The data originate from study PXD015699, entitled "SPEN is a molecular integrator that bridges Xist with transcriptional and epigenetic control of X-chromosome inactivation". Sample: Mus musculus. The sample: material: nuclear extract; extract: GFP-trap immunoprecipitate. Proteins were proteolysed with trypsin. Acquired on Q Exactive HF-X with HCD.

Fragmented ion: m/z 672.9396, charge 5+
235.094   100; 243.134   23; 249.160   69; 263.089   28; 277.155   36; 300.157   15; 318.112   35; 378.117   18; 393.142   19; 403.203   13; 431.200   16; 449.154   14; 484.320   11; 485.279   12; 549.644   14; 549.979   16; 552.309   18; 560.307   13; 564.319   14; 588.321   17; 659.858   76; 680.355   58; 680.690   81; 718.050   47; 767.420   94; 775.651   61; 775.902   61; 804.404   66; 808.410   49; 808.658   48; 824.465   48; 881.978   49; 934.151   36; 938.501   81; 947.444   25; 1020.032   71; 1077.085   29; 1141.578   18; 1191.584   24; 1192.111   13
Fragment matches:
  235.094 a2
  243.134 internal EI
  249.160 internal IY-CO
  263.089 b2
  277.155 internal IY
  300.157 internal DAI
  318.112 internal MDA
  378.117 b3
  393.142 internal YND
  431.200 internal MDAI
  449.154 b4
  549.644 y15+++
  549.979 y15+++ iso1
  552.309 y10++
  659.858 y12++
  680.355 y18+++
  680.690 y18+++ iso1
  718.050 y19+++
  767.420 y14++
  938.501 y17++
  1020.032 y18++
Shortlist:
- MMDAIKGTMTEIYNDLSKNTTGSTIAEIRR (90%)
Molecular formula: C140H238N40O49S3 | Calculated mass: 3359.6523 Da | Matched intensity: 61% | Bonds covered: 10 of 29 | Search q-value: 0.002 | Measured neutral mass: 3359.662 Da